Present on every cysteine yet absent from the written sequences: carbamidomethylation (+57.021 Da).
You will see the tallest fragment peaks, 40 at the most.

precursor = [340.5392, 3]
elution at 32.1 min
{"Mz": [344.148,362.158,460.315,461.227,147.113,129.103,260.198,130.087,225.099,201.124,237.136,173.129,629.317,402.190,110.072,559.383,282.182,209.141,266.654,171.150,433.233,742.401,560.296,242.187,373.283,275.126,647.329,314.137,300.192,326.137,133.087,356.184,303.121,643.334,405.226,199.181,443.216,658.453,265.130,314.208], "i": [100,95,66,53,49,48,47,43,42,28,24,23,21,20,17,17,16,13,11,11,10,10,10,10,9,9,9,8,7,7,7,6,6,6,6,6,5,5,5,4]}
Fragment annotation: 147.113 = y1 +K | 260.198 = y2 +L | 373.283 = y3 +L | 460.315 = y4 +S | 559.383 = y5 +V | 658.453 = y6 +V | 225.099 = b2 +SH | 362.158 = b3 +H | 461.227 = b4 +V | 560.296 = b5 +V | 647.329 = b6 +S | 129.103 = y1-H2O | 130.087 = y1-NH3 | 242.187 = y2-H2O | 344.148 = b3-H2O | 443.216 = b4-H2O | 629.317 = b6-H2O | 742.401 = b7-H2O | 433.233 = a4 | 173.129 = internal SL-CO | 201.124 = internal SL | 209.141 = internal HV-CO | 237.136 = internal HV | 275.126 = internal HH | 282.182 = internal VSL-H2O | 300.192 = internal VSL | 314.208 = internal SLL | 110.072 = imm H
Top candidate: SHHVVSLLK (99%)
Elemental formula: C46H78N14O12
Calculated monoisotopic mass: 1018.5924 Da
Precursor mass error: +3.3 ppm
Bonds covered: 7 of 8
Protein: Long-chain fatty acid transport protein 6 (SLC27A6, Q9Y2P4)
Location: 208-216
Organism: Homo sapiens
Neutral mass: 1018.596 Da
Order taken from the database: S1-H2

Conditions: The origin of the sample is Homo sapiens. Peptides were generated by digestion with trypsin. Method used for fragmentation: HCD.